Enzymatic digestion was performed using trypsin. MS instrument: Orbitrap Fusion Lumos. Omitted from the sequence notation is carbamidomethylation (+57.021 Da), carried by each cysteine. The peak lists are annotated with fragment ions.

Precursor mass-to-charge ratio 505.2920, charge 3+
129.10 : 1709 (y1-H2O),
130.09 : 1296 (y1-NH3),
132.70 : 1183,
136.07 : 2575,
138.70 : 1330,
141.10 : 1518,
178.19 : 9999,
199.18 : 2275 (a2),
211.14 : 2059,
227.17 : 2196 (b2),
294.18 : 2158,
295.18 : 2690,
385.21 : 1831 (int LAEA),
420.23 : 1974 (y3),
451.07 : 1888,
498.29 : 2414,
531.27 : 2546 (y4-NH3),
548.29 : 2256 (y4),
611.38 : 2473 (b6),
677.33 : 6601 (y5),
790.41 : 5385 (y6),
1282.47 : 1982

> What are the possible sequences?
LLLAEALLEQCLK
Estimated confidence: near certain, 99%
Lower-ranked matches: n/a

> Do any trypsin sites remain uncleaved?
No missed cleavages.